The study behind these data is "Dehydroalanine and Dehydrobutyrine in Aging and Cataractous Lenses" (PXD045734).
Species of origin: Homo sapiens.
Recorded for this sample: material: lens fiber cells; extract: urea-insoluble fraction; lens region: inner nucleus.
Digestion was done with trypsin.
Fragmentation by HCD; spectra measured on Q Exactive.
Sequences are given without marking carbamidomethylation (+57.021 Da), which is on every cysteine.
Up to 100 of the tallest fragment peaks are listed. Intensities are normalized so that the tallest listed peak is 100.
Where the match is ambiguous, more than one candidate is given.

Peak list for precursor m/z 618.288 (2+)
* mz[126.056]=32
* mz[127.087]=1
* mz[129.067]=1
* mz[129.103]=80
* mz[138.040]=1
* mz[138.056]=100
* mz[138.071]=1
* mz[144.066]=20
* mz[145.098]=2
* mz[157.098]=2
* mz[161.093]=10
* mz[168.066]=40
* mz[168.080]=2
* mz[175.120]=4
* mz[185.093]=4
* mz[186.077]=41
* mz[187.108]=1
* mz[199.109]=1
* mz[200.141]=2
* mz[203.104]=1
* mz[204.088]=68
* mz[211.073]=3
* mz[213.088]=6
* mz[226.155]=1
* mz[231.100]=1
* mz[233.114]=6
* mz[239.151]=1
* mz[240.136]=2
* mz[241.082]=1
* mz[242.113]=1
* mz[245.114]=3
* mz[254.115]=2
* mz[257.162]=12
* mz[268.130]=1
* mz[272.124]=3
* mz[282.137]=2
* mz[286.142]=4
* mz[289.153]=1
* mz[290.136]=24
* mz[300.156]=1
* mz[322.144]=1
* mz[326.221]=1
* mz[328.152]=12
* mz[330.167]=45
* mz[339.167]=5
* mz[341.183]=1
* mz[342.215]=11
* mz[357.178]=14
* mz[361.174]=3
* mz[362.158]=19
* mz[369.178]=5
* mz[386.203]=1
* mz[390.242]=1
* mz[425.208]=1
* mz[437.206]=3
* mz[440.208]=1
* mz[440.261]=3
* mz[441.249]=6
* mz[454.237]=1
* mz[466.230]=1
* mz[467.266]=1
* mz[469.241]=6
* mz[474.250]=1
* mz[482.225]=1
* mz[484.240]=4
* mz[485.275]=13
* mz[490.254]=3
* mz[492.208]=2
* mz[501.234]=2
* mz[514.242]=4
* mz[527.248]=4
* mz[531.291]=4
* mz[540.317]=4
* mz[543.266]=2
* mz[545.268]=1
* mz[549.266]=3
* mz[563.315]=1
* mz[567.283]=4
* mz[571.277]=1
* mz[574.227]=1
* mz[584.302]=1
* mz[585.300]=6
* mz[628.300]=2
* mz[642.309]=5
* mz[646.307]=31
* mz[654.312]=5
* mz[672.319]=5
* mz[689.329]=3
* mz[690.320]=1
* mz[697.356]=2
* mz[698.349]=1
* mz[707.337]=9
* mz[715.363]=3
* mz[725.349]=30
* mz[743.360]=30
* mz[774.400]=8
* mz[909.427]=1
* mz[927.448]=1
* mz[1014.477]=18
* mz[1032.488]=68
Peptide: EEKPTSAPSS plus O-linked sugar of composition HexNAc1 (+203.079 Da), site not determined
ID confidence: 90%
Peak assignments:
138.06: ox HexNAc fragment
144.07: ox HexNAc fragment
157.10: PS-CO internal
168.07: ox HexNAc-2H2O
185.09: PS internal
186.08: ox HexNAc-H2O
199.11: PT internal
204.09: ox HexNAc
226.16: KP internal
231.10: a(2)
241.08: b(2)-H2O
268.13: PTS-H2O internal
272.12: y(3)-H2O
286.14: PTS internal
290.14: y(3)
328.15: b(6)-NH3++
357.18: PTSA internal
361.17: y(4)
369.18: b(3)-H2O
466.23: b(4)-H2O
484.24: b(4)
567.28: b(5)-H2O
628.30: y(7)-H2O
646.31: y(7)
654.31: b(6)-H2O
672.32: b(6)
715.36: a(7)
725.35: b(7)-H2O
743.36: b(7)
774.40: y(8)
909.43: b(9)-H2O
927.45: b(9)
1032.49: Y0